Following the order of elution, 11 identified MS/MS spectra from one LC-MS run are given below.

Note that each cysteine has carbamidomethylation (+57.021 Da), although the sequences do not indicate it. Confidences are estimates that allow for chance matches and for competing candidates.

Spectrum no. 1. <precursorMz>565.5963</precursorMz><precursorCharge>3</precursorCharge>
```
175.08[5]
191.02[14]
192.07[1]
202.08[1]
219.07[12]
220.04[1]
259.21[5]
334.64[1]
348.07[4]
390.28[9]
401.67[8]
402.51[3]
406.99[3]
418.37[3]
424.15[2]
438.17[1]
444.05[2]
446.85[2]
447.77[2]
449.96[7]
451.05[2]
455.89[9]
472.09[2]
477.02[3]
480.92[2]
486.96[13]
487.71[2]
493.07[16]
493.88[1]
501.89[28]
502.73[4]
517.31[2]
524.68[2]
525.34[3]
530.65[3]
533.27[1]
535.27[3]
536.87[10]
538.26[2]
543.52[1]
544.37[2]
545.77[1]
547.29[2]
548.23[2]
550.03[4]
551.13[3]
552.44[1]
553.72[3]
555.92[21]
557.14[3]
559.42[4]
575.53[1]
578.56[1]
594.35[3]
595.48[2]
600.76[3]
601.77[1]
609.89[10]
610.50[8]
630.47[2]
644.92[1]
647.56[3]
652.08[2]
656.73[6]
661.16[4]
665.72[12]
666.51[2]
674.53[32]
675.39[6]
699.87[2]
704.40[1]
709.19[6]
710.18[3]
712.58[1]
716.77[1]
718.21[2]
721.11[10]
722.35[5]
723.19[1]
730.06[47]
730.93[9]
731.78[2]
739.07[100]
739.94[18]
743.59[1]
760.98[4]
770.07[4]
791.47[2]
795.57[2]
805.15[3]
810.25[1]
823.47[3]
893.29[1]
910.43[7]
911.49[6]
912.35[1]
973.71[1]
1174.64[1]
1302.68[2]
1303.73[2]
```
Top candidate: SMEETDAEREVSRR
Match probability: 99%
Competing matches: nothing close
PTMs: none; Share of listed intensity explained: 55%; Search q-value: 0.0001; Neutral mass: 1693.767 Da
Annotated peaks: {"175.08": "y1", "418.37": "y3", "259.21": "y4^2", "501.89": "y8^2", "559.42": "y9^2", "609.89": "y10^2", "674.53": "y11^2", "739.07": "y12^2", "536.87": "y13^3", "219.07": "b2", "348.07": "b3", "477.02": "b4", "525.34": "b9^2", "760.98": "b13^2", "730.06": "y12-H2O^2", "486.96": "y12-H2O^3", "191.02": "a2", "493.07": "y12^3 or y8-H2O^2", "665.72": "y11-H2O^2 or y11-NH3^2"}

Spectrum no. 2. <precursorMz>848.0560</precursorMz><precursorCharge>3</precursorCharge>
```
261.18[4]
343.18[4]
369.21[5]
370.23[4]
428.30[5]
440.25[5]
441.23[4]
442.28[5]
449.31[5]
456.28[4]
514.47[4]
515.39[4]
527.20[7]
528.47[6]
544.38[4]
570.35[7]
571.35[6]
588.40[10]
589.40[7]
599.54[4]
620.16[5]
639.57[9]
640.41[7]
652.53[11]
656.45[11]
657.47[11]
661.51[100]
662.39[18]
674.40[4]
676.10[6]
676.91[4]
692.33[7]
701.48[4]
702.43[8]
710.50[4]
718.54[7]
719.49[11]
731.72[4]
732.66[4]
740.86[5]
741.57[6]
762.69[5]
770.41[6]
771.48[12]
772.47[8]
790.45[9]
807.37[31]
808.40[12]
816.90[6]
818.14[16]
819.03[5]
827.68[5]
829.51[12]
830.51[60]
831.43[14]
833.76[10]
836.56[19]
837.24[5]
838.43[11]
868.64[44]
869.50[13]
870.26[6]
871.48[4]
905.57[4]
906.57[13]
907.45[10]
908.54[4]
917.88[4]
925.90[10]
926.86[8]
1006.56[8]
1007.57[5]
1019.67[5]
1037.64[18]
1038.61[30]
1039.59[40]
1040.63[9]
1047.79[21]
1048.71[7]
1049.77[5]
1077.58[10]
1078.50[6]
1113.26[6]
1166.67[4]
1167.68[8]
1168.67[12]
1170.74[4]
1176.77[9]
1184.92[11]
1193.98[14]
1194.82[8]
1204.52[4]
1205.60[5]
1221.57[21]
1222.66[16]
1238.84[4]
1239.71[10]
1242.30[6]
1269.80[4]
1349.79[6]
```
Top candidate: RYEGGEDVLSDGAVATSSCEQRR
Match probability: 99%
Competing matches: nothing close
PTMs: only the fixed ones; Share of listed intensity explained: 39%; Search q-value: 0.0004; Neutral mass: 2541.146 Da
Annotated peaks: {"588.40": "y4", "661.51": "y12^2", "868.64": "y16^2", "925.90": "y17^2", "1047.79": "y20^2", "1193.98": "y22^2", "449.31": "b3", "692.33": "b6", "807.37": "b7", "906.57": "b8", "1221.57": "b11", "1349.79": "b13", "570.35": "y4-H2O", "1006.56": "y8-NH3", "1077.58": "y9-NH3", "652.53": "y12-H2O^2", "1038.61": "y20-H2O^2", "1184.92": "b22^2 or y22-H2O^2", "808.40": "b7+i", "1007.57": "y8-NH3+i", "1078.50": "y9-NH3+i", "1222.66": "b11+i"}

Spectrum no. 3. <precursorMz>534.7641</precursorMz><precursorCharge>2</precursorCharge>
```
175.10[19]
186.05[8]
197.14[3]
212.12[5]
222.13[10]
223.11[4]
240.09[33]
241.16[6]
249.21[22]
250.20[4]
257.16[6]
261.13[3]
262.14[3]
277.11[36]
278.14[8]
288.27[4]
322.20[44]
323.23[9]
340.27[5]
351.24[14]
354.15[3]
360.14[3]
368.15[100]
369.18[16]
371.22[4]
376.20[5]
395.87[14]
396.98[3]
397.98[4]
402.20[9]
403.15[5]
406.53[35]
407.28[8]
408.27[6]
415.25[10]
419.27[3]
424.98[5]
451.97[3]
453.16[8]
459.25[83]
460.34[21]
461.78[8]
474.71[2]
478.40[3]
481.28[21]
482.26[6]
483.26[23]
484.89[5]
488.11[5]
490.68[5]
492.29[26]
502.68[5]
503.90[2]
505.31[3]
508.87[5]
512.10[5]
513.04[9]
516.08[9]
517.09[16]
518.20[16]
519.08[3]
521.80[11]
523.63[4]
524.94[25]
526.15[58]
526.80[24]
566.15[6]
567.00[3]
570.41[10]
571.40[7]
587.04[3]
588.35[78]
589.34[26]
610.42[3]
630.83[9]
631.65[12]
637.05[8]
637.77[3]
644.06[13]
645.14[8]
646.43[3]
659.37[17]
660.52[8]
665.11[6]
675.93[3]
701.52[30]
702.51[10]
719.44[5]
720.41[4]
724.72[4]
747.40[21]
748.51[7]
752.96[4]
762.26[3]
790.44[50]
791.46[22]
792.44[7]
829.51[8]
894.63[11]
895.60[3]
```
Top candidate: (-17.03)-QQQLEHFR
Match probability: 99%
Competing matches: nothing close
PTMs: cyclisation to pyroglutamate on the N-terminus; Share of listed intensity explained: 48%; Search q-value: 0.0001; Neutral mass: 1067.514 Da
Annotated peaks: {"175.10": "y1", "322.20": "y2", "459.25": "y3", "588.35": "y4", "701.52": "y5", "829.51": "y6", "415.25": "y6^2", "240.09": "b2", "368.15": "b3", "481.28": "b4", "610.42": "b5", "747.40": "b6", "222.13": "b2-H2O", "212.12": "a2", "351.24": "b3-NH3 or y5^2", "526.15": "precursor-H2O^2", "369.18": "b3+i", "460.34": "y3+i", "482.26": "b4+i", "589.34": "y4+i", "702.51": "y5+i", "748.51": "b6+i"}

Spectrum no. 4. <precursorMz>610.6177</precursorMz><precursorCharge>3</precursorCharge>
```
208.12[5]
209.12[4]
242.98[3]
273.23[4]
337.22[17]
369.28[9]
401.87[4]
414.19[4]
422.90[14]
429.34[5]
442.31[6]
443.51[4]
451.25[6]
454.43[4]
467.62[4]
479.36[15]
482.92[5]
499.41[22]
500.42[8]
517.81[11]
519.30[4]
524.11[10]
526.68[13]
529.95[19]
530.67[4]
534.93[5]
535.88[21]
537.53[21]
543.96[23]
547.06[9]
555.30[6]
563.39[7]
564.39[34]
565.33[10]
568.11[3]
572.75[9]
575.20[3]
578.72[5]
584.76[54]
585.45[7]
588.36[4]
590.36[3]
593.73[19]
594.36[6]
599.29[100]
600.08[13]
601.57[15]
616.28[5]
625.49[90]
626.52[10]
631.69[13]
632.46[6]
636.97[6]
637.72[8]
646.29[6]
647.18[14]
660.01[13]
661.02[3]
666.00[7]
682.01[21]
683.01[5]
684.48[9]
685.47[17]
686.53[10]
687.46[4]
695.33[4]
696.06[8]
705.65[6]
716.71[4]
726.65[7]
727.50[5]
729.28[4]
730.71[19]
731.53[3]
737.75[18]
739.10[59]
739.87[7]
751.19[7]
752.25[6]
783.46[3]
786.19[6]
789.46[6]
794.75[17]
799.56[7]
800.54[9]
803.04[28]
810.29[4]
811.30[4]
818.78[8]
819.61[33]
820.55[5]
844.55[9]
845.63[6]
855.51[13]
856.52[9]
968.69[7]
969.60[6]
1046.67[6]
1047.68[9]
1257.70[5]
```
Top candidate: QPQNLYELCEWGHR
Match probability: 99%
Competing matches: nothing close
PTMs: only the fixed ones; Share of listed intensity explained: 31%; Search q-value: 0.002; Neutral mass: 1828.831 Da
Annotated peaks: {"369.28": "y3", "555.30": "y4", "684.48": "y5", "844.55": "y6", "422.90": "y6^2", "479.36": "y7^2", "543.96": "y8^2", "625.49": "y9^2", "682.01": "y10^2", "739.10": "y11^2", "803.04": "y12^2", "535.88": "y12^3", "208.12": "b2-H2O", "337.22": "b3-NH3", "563.39": "b5-H2O", "819.61": "b13-H2O^2", "845.63": "y6+i"}

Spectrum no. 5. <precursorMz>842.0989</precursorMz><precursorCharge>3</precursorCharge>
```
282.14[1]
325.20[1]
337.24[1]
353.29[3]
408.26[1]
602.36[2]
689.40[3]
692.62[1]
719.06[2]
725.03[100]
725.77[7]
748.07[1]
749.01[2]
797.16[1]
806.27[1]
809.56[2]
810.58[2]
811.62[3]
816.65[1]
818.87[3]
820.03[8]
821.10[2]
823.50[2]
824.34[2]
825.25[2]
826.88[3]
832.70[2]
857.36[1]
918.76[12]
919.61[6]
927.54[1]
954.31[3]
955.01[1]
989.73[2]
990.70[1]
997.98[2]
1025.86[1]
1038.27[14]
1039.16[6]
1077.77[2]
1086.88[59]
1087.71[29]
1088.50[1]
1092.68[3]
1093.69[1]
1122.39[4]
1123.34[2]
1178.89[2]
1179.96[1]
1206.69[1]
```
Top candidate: APLAPPAAPSMPSDFVASSKPVSGSR
Match probability: 90%
Competing matches: nothing close
PTMs: none; Share of listed intensity explained: 67%; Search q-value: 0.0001; Neutral mass: 2523.275 Da
Annotated peaks: {"602.36": "y6", "826.88": "y16^2", "918.76": "y18^2", "954.31": "y19^2", "1038.27": "y21^2", "1086.88": "y22^2", "725.03": "y22^3", "1122.39": "y23^2", "1178.89": "y24^2", "353.29": "b4", "689.40": "b8", "725.77": "b15^2", "1077.77": "y22-H2O^2"}

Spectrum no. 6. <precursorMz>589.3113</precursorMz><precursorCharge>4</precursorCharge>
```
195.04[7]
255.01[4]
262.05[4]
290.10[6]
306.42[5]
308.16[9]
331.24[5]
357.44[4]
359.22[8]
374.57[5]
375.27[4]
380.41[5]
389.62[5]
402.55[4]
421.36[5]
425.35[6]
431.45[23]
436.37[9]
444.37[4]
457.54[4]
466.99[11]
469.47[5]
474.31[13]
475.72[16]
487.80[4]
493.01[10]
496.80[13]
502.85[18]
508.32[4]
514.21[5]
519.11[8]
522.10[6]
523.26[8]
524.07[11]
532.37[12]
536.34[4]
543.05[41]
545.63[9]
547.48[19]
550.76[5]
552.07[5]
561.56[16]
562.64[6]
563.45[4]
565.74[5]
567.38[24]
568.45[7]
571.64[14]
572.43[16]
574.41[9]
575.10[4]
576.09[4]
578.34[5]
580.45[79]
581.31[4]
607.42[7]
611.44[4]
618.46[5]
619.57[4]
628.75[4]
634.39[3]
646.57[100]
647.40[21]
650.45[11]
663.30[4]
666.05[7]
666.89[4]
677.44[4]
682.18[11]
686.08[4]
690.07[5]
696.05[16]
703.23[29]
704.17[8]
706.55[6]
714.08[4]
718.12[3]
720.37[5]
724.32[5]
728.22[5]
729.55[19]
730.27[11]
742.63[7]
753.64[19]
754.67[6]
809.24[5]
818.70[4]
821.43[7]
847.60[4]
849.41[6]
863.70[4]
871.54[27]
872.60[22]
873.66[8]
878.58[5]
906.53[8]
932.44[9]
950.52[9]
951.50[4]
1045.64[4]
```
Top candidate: APTHEALETIIGHLPYHDALR
Match probability: 99%
Competing matches: nothing close
PTMs: none; Share of listed intensity explained: 38%; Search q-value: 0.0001; Neutral mass: 2353.216 Da
Annotated peaks: {"359.22": "y3", "474.31": "y4", "611.44": "y5", "871.54": "y7", "436.37": "y7^2", "493.01": "y8^2", "561.56": "y9^2", "646.57": "y11^2", "431.45": "y11^3", "703.23": "y12^2", "753.64": "y13^2", "502.85": "y13^3", "696.05": "y18^3", "729.55": "y19^3", "536.34": "b5", "720.37": "b7", "849.41": "b8", "950.52": "b9", "475.72": "b9^2", "532.37": "b10^2", "523.26": "b10-H2O^2", "932.44": "b9-H2O or b17-H2O^2", "951.50": "b9+i"}

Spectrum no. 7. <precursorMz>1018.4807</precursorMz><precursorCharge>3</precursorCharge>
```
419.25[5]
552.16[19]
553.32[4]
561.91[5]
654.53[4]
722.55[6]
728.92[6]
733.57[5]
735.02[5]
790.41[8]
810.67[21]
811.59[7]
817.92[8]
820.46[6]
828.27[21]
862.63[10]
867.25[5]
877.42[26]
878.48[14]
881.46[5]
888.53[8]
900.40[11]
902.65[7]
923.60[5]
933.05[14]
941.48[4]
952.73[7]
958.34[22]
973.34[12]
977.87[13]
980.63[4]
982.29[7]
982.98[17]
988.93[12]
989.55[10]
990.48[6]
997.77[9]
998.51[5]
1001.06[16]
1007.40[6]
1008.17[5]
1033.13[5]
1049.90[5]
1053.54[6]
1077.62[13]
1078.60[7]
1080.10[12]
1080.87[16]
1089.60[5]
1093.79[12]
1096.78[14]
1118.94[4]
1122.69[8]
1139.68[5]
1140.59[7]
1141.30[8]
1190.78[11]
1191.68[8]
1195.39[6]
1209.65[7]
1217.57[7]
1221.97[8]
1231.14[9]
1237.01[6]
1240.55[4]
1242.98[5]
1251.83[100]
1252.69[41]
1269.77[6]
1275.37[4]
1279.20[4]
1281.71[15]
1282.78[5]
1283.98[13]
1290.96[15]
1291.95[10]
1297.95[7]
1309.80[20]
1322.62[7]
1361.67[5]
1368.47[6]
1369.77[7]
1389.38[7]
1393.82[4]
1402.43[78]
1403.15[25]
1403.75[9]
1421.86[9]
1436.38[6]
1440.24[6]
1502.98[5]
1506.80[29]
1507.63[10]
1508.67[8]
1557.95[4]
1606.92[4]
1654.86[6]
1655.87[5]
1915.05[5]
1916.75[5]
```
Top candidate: HLWDPNVYNPYPHVMLSISPMEEER
Match probability: 99%
Competing matches: nothing close
PTMs: none; Share of listed intensity explained: 39%; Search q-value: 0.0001; Neutral mass: 3052.420 Da
Annotated peaks: {"790.41": "y6", "877.42": "y7", "1077.62": "y9", "1190.78": "y10", "1557.95": "y13", "1654.86": "y14", "828.27": "y14^2", "1915.05": "y16", "958.34": "y16^2", "1096.78": "y18^2", "1251.83": "y21^2", "1402.43": "y23^2", "552.16": "b4", "862.63": "b7", "1139.68": "b9", "988.93": "b16^2", "1440.24": "b24^2", "1403.75": "y12-NH3", "419.25": "b3-H2O", "1080.10": "b18-H2O^2", "553.32": "b4+i", "878.48": "y7+i", "1078.60": "y9+i", "1191.68": "y10+i", "1655.87": "y14+i"}

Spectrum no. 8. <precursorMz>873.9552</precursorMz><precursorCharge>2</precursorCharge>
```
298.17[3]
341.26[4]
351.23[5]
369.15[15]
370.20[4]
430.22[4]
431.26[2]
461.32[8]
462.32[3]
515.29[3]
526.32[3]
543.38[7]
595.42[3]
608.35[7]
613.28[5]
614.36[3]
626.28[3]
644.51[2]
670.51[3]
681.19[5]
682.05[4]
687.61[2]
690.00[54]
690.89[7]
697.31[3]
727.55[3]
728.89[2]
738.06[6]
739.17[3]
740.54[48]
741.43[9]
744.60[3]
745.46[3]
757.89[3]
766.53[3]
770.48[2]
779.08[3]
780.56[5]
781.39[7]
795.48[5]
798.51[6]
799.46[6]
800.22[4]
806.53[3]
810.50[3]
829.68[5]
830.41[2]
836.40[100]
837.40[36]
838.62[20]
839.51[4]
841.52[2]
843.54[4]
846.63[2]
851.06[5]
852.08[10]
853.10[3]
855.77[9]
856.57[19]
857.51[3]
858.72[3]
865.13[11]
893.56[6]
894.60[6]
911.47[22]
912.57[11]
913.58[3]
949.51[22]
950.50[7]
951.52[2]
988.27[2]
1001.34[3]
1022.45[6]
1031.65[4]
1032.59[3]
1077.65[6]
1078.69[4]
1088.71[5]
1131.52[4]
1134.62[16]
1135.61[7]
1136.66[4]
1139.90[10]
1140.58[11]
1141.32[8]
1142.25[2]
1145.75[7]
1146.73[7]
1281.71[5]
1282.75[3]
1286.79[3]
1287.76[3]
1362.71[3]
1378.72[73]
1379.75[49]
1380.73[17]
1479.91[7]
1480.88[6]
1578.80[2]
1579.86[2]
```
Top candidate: APVTPFGQLPMFGQTR
Match probability: 99%
Competing matches: nothing close
PTMs: none; Share of listed intensity explained: 63%; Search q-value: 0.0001; Neutral mass: 1745.896 Da
Annotated peaks: {"461.32": "y4", "608.35": "y5", "836.40": "y7", "949.51": "y8", "1077.65": "y9", "1134.62": "y10", "1281.71": "y11", "1378.72": "y12", "690.00": "y12^2", "740.54": "y13^2", "1578.80": "y14", "369.15": "b4", "613.28": "b6", "670.51": "b7", "798.51": "b8", "911.47": "b9", "1286.79": "b12", "351.23": "b4-H2O", "595.42": "b6-H2O", "781.39": "b8-NH3", "893.56": "b9-H2O", "341.26": "a4", "770.48": "a8", "865.13": "precursor-H2O^2", "370.20": "b4+i", "462.32": "y4+i", "837.40": "y7+i", "912.57": "b9+i", "950.50": "y8+i", "1078.69": "y9+i", "1135.61": "y10+i", "1282.75": "y11+i", "1287.76": "b12+i", "1379.75": "y12+i", "1579.86": "y14+i"}

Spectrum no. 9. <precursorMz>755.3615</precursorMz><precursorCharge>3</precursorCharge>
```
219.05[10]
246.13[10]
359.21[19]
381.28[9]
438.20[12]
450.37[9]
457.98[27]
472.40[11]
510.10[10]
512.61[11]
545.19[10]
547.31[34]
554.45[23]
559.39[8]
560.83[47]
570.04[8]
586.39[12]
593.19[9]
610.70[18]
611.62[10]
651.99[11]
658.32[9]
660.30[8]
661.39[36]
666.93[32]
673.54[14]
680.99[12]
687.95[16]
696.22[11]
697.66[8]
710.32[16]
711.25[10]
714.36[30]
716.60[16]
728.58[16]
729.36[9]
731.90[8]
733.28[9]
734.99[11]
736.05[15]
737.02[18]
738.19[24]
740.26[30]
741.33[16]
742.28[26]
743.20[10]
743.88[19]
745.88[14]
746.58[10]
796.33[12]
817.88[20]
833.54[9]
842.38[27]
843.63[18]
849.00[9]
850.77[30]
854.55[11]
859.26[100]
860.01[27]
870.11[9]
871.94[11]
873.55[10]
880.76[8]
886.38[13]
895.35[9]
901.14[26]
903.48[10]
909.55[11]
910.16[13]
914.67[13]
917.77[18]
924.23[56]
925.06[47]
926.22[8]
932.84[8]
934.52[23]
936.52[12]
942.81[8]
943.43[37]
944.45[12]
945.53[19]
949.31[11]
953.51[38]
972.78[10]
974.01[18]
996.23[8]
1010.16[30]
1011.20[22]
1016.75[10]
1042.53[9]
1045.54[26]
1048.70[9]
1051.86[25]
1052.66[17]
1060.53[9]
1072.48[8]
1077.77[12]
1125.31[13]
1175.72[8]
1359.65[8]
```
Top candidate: VDCTAPLWFDDTEQNLLAR
Match probability: 99%
Competing matches: nothing close
PTMs: only the fixed ones; Share of listed intensity explained: 25%; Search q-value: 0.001; Neutral mass: 2263.063 Da
Annotated peaks: {"246.13": "y2", "359.21": "y3", "472.40": "y4", "586.39": "y5", "714.36": "y6", "843.63": "y7", "661.39": "y11^2", "859.26": "y14^2", "945.53": "y16^2", "547.31": "b5", "943.43": "b8", "953.51": "b16^2", "1010.16": "b17^2", "1045.54": "b18^2", "1072.48": "b9-H2O"}

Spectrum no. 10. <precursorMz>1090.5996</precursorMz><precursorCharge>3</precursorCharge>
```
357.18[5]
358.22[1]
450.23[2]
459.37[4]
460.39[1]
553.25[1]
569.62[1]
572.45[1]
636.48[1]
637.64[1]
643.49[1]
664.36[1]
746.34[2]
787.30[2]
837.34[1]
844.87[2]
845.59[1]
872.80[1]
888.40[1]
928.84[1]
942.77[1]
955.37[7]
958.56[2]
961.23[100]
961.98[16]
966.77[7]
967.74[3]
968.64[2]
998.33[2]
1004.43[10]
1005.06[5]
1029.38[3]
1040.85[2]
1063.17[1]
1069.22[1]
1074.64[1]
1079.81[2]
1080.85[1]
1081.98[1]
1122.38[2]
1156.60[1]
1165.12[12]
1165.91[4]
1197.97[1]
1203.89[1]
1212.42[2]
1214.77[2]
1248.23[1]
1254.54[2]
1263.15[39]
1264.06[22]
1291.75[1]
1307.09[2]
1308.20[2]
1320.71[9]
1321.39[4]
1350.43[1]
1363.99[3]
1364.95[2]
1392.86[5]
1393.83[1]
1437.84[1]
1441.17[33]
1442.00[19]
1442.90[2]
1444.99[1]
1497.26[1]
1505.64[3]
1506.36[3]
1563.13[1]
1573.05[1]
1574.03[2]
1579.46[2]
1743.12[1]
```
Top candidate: IFEPGSDPVSALNSIAVEHNLLPLLALPSQK
Match probability: 99%
Competing matches: nothing close
PTMs: none; Share of listed intensity explained: 56%; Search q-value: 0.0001; Neutral mass: 3268.777 Da
Annotated peaks: {"459.37": "y4", "966.77": "y9", "1079.81": "y10", "1165.12": "y22^2", "1263.15": "y24^2", "1320.71": "y25^2", "1363.99": "y26^2", "1441.17": "y28^2", "961.23": "y28^3", "1505.64": "y29^2", "746.34": "b7", "460.39": "y4+i", "967.74": "y9+i", "1080.85": "y10+i"}

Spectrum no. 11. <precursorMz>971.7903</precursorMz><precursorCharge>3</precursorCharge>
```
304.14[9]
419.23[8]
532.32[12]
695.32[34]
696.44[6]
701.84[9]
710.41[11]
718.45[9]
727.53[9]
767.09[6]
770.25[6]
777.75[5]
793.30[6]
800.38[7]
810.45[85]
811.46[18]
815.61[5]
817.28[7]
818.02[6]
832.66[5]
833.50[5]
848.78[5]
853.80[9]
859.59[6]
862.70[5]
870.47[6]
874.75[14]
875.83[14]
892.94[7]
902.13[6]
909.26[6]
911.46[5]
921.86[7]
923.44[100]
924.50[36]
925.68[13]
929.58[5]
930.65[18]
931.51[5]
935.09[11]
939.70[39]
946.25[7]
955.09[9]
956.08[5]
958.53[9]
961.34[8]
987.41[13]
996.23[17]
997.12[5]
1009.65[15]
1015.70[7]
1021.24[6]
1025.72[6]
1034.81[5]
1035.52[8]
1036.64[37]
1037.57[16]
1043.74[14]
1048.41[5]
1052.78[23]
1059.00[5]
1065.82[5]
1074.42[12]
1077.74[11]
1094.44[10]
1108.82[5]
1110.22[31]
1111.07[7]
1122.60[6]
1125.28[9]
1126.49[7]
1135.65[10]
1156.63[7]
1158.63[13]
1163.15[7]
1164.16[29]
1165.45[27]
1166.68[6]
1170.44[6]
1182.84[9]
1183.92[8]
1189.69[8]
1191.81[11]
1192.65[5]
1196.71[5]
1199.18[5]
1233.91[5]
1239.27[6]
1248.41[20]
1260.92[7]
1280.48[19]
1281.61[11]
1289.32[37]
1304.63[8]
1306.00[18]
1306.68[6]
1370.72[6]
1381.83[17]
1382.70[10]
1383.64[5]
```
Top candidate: YRGPMLNELDDDLTDEILDYLDER
Match probability: 99%
Competing matches: nothing close
PTMs: none; Share of listed intensity explained: 55%; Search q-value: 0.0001; Neutral mass: 2912.349 Da
Annotated peaks: {"304.14": "y2", "419.23": "y3", "532.32": "y4", "695.32": "y5", "810.45": "y6", "923.44": "y7", "1036.64": "y8", "1165.45": "y9", "1280.48": "y10", "1381.83": "y11", "718.45": "b6", "961.34": "b8", "1074.42": "b9", "1189.69": "b10", "1304.63": "b11", "710.41": "b12^2", "767.09": "b13^2", "874.75": "b15^2", "939.70": "b16^2", "996.23": "b17^2", "1052.78": "b18^2", "1110.22": "b19^2", "1191.81": "b20^2", "1248.41": "b21^2", "1306.00": "b22^2", "793.30": "y6-NH3", "696.44": "y5+i", "811.46": "y6+i", "924.50": "y7+i", "1037.57": "y8+i", "1281.61": "y10+i", "1382.70": "y11+i"}

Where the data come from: The sample was taken from Trypanosoma brucei brucei TREU927. Sample conditions: strain: TREU927; material: affinity-purified mitoribosomal small subunit assembly intermediate. Digestion enzyme: trypsin. Instrument used: LTQ Orbitrap Elite. Fragment m/z values are accurate only to about 0.5.